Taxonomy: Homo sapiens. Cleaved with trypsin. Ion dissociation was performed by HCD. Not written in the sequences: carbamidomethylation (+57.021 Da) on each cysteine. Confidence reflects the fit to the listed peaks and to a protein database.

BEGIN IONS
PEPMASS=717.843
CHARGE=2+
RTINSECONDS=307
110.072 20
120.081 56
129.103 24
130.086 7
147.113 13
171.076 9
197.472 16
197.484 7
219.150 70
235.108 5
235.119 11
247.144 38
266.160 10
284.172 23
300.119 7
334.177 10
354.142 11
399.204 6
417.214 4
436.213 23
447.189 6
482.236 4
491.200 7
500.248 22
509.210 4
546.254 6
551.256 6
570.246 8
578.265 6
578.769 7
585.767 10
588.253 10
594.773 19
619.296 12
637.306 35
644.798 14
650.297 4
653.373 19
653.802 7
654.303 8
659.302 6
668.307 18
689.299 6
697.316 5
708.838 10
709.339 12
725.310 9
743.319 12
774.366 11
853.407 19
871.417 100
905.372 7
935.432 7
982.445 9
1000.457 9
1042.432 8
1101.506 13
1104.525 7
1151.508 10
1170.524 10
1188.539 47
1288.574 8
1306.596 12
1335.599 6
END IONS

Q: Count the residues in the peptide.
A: 12 residues in total.

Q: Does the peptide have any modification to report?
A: The answer is no.

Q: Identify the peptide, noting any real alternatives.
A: VFSTEPHHSEHK
Conf.: 0.99

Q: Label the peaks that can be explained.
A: y1 at 147.113, y2 at 284.172, y4 at 500.248, y5 at 637.306, y6 at 774.366, y7 at 871.417, y7²⁺ at 436.213, y8 at 1000.457, y9 at 1101.506, y9²⁺ at 551.256, y10 at 1188.539, y10²⁺ at 594.773, y11 at 1335.599, y11²⁺ at 668.307, b2 at 247.144, b3 at 334.177, b8 at 935.432, b10 at 1151.508, b11 at 1288.574, y1-H2O at 129.103, y1-NH3 at 130.086, y2-H2O at 266.160, y4-H2O at 482.236, y5-H2O at 619.296, y7-H2O at 853.407, y8-H2O at 982.445, y10-H2O at 1170.524, y10-H2O²⁺ at 585.767, y11-H2O²⁺ at 659.302, b4-H2O at 417.214, b5-H2O at 546.254, a2 at 219.150, precursor-H2O²⁺ at 708.838, int FS at 235.108, int PH at 235.119, int HSE at 354.142, int HHSE at 491.200, int PHHSE at 588.253, int PHHSEH at 725.310, imm H at 110.072, imm F at 120.081, precursor-H2O²⁺ 13C at 709.339

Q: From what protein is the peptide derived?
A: Little elongation complex subunit 1 (ICE1, Q9Y2F5), residues 663 to 674.

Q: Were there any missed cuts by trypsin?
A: Missed sites: 0.